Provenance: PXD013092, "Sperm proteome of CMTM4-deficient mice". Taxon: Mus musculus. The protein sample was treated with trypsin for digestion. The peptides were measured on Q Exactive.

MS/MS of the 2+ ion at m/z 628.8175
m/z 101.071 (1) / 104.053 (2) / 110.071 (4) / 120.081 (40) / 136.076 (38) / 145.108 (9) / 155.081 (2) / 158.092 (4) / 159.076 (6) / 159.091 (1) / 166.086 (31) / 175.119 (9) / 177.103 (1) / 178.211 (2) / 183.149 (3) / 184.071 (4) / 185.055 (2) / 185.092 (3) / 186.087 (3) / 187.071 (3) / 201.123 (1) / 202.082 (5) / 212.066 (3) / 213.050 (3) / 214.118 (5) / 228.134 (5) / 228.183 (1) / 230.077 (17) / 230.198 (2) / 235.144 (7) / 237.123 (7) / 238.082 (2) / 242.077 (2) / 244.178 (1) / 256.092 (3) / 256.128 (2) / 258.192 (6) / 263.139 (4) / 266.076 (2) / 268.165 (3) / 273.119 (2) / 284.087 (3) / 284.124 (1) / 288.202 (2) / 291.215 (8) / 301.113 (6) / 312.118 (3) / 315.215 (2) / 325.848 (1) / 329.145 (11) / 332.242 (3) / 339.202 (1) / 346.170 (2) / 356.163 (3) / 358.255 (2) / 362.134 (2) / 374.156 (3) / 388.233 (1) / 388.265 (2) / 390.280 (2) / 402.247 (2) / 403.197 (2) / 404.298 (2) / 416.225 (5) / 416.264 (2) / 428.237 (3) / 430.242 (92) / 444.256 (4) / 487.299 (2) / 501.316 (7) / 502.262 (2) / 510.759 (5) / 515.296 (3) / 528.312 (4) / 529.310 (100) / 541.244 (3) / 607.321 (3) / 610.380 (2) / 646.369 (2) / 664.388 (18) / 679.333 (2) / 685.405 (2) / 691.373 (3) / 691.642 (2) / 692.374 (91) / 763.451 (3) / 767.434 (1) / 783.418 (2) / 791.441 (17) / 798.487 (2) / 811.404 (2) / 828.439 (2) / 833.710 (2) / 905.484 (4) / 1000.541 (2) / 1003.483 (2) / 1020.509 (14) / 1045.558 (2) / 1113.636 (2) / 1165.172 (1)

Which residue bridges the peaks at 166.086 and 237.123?
Gap of 71.037 observed, consistent with residue mass 71.037 for alanine (A).

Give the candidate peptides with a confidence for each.
  [+144.1021]-LGDVYVNDAF (99%)

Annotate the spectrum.
b4 529.310
b3 430.242
b5 692.374
immonium F 120.081
immonium Y 136.076
y1 166.086
b6 791.441
internal ND 230.077
b8 1020.509
internal VND 329.145
intact tag 145.108
y2 237.123
a4 501.316
internal VY-CO 235.144
b1 258.192
internal NDA 301.113
internal DA-CO 159.076
internal VN 214.118
internal ND-CO 202.082
b7 905.484
internal VY 263.139
internal DA 187.071
a6 763.451
a1 230.198
b8-NH3 1003.483
a3 402.247
b2 315.215